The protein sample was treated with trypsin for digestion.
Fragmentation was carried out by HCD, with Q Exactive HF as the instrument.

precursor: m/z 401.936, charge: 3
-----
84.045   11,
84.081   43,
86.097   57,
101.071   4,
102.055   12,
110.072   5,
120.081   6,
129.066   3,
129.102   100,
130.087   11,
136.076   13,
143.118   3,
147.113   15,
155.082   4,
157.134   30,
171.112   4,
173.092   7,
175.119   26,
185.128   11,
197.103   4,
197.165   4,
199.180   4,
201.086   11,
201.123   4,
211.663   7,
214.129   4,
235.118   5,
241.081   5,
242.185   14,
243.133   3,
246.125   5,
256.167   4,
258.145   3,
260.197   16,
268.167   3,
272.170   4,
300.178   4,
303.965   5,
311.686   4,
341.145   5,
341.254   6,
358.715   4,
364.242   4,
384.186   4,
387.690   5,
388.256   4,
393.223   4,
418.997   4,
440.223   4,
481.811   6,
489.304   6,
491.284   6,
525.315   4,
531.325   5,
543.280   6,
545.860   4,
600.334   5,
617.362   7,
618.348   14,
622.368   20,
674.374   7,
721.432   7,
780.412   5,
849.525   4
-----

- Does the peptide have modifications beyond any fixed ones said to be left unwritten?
  No, nothing to report.

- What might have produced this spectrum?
  LKLKVPHLQK
P(correct): 99%

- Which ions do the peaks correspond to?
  [(147.113, "y(1)"), (388.256, "y(3)"), (525.315, "y(4)"), (622.368, "y(5)"), (311.686, "y(5) 2+"), (721.432, "y(6)"), (849.525, "y(7)"), (481.811, "y(8) 2+"), (545.860, "y(9) 2+"), (364.242, "y(9) 3+"), (242.185, "b(2)"), (129.102, "y(1)-H2O"), (130.087, "y(1)-NH3"), (258.145, "y(2)-NH3"), (341.254, "int(LKV)"), (84.045, "Q-NH3 immonium"), (84.081, "K-NH3 immonium"), (86.097, "L/I immonium"), (101.071, "Q immonium"), (110.072, "H immonium")]